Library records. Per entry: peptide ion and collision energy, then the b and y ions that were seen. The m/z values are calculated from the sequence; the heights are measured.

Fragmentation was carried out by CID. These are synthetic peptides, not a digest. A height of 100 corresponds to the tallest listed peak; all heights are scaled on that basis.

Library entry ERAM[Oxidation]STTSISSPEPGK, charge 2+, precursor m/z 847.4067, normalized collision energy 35
286.151 1 b2
301.187 67 y3
430.230 1 y4
504.223 2 b4
527.282 25 y5
591.255 1 b5
614.314 14 y6
692.303 2 b6
697.317 2 b13++
701.346 26 y7
774.354 2 b15++
782.885 29 y15++
793.351 7 b7
814.430 7 y8
880.383 4 b8
901.463 8 y9
993.467 23 b9
1002.510 6 y10
1080.499 14 b10
1103.558 15 y11
1167.531 40 b11
1190.590 4 y12
1264.584 4 b12
1337.625 1 y13
1393.626 100 b13
1408.662 3 y14
1547.701 5 b15

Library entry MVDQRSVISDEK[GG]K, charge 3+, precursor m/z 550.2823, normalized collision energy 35
231.116 12 b2
259.650 1 y3++
315.655 2 b5++
346.143 3 b3
359.171 8 b6++
360.680 10 y5++
389.251 10 y2
408.705 13 b7++
417.222 26 y6++
465.247 13 b8++
474.202 5 b4
508.763 6 b9++
510.272 3 y8++
518.293 15 y3
566.277 3 b10++
588.323 3 y9++
630.303 5 b5
633.320 15 y4
652.352 27 y10++
709.865 100 y11++
717.335 19 b6
720.352 52 y5
751.867 8 b12++
759.400 32 y12++
816.403 22 b7
833.436 25 y6
929.487 5 b8

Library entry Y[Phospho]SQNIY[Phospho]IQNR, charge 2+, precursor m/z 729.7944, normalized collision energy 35
289.162 4 y2
331.069 6 b2
417.220 14 y3
443.713 1 y6++
459.128 6 b3
530.305 28 y4
564.763 12 y8++
573.170 12 b4
608.280 1 y9++
686.255 70 b5
773.334 100 y5
886.418 18 y6
929.284 16 b6
1000.461 23 y7
1042.368 9 b7
1170.427 5 b8
1284.470 3 b9

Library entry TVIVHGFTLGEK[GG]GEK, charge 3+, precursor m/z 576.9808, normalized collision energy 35
201.123 8 b2
276.155 2 y2
288.161 1 y4++
314.207 5 b3
333.177 4 y3
381.193 4 y6++
413.276 5 b4
428.240 2 b8++
437.735 7 y7++
484.782 19 b9++
488.259 3 y8++
513.293 2 b10++
550.335 10 b5
561.793 3 y9++
590.304 3 y10++
607.356 3 b6
658.833 18 y11++
698.883 6 b12++
704.357 3 y5
708.367 19 y12++
727.394 5 b13++
754.425 3 b7
761.379 19 y6
764.910 100 y13++
791.915 4 b14++
814.444 4 y14++
855.472 6 b8
874.463 3 y7
968.556 12 b9
975.511 1 y8
1179.600 1 y10

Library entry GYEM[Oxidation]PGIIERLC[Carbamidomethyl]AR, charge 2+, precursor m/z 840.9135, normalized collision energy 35
350.135 4 b3
406.187 6 y3
459.253 4 y7++
497.170 23 b4
515.795 10 y8++
519.271 19 y4
544.306 8 y9++
581.782 4 b10++
592.832 58 y10++
594.223 4 b5
638.324 4 b11++
651.244 4 b6
666.350 100 y11++
675.372 50 y5
718.339 4 b12++
730.871 10 y12++
753.858 6 b13++
764.328 8 b7
804.414 19 y6
812.403 81 y13++
877.412 4 b8
917.499 4 y7
1006.455 13 b9
1162.556 6 b10
1184.657 4 y10
1275.640 4 b11
1435.671 2 b12
1460.735 6 y12
1506.708 8 b13

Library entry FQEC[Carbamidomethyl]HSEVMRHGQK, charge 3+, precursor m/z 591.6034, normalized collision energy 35
276.134 10 b2
332.193 1 y3
405.177 3 b3
428.235 4 y7++
469.252 2 y4
536.272 13 y9++
565.208 1 b4
574.729 7 b9++
604.801 6 y10++
625.353 2 y5
652.779 2 b10++
684.817 24 y11++
702.266 1 b5
721.309 3 b11++
749.819 100 b12++
756.393 2 y6
813.367 16 y13++
855.462 1 y7
918.341 2 b7

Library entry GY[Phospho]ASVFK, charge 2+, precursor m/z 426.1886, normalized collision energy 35
147.113 10 y1
276.163 5 y5++
294.181 44 y2
301.058 64 b2
372.096 27 b3
393.250 15 y3
397.678 4 y6++
459.128 9 b4
480.282 38 y4
551.319 100 y5
558.196 10 b5
705.264 9 b6
794.348 1 y6

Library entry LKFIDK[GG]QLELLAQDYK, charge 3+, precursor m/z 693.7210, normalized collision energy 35
242.186 10 b2
310.176 15 y2
312.653 2 y5++
369.195 2 y6++
389.255 5 b3
425.203 14 y3
425.737 8 y7++
430.255 3 b6++
490.258 4 y8++
494.285 11 b7++
502.339 18 b4
546.800 6 y9++
550.827 42 b8++
553.262 26 y4
610.830 10 y10++
615.348 69 b9++
617.366 28 b5
624.299 93 y5
671.890 100 b10++
728.432 73 b11++
731.899 8 y11++
737.383 59 y6
763.951 20 b12++
789.412 14 y12++
827.980 18 b13++
845.954 13 y13++
850.467 45 y7
859.504 15 b6
885.493 45 b14++
919.488 58 y14++
967.025 18 b15++
979.509 39 y8
983.536 3 y15++
987.562 7 b7
1092.594 9 y9
1100.646 5 b8
1220.652 1 y10
1229.689 3 b9
1342.773 1 b10

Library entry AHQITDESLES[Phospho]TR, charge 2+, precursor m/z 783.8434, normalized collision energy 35
276.167 5 y2
337.162 18 b3
443.165 6 y3
450.246 17 b4
451.187 1 y7++
551.294 6 b5
559.224 10 y9++
572.208 2 y4
615.766 2 y10++
646.264 5 b11++
666.321 18 b6
679.795 4 y11++
685.292 27 y5
696.788 6 b12++
748.325 100 y12++
772.324 8 y6
795.363 7 b7
882.395 2 b8
901.366 6 y7
995.479 4 b9
1016.393 7 y8
1117.441 14 y9
1124.522 8 b10
1230.525 14 y10
1358.583 5 y11

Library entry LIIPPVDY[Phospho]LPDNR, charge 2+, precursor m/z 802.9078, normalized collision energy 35
289.162 2 y2
429.181 1 y6++
501.242 2 y4
584.755 2 y9++
614.326 3 y5
633.433 100 b6
689.824 9 y11++
746.366 5 y12++
857.355 2 y6
972.382 2 y7
1071.451 2 y8
1104.574 3 b9
1168.503 1 y9
1265.556 5 y10
1316.654 1 b11

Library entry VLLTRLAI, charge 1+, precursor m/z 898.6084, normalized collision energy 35
326.244 9 b3
427.292 8 b4
472.324 5 y4
573.372 14 y5
583.393 100 b5
686.456 11 y6
696.477 32 b6
767.514 86 b7
799.540 7 y7

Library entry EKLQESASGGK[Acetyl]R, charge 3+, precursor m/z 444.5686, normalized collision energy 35
129.576 3 b2++
175.119 3 y1
201.627 6 y3++
230.137 17 y4++
258.145 3 b2
273.653 89 y5++
309.172 14 y6++
314.669 1 b5++
345.224 6 y2
352.688 11 y7++
358.185 6 b6++
371.229 6 b3
393.703 35 b7++
402.246 27 y3
417.209 22 y8++
437.219 13 b8++
459.267 74 y4
465.730 6 b9++
481.239 9 y9++
494.241 2 b10++
499.287 5 b4
537.781 13 y10++
546.299 100 y5
579.293 3 b11++
601.828 5 y11++
617.337 12 y6
628.330 4 b5
704.369 1 y7
715.362 4 b6
786.399 11 b7
873.431 1 b8

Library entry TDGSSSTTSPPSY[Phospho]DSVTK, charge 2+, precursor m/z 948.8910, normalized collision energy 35
434.261 2 y4
448.167 1 b5
549.288 2 y5
636.247 2 b7
737.295 2 b8
792.318 1 y6
812.343 1 y15++
824.327 11 b9
840.854 5 y16++
879.350 1 y7
921.380 1 b10
976.402 5 y8
1073.455 100 y9
1160.487 24 y10
1261.535 11 y11
1362.583 6 y12
1449.615 4 y13
1463.521 1 b14
1536.646 1 y14

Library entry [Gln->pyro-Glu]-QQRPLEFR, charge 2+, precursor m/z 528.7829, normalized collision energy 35
175.119 11 y1
240.098 8 b2
322.187 85 y2
331.187 6 y5++
368.193 8 b6++
396.199 33 b3
409.238 5 y6++
441.727 1 b7++
451.230 15 y3
473.267 1 y7++
493.252 2 b4
564.314 5 y4
606.336 15 b5
661.367 82 y5
735.378 100 b6
882.447 21 b7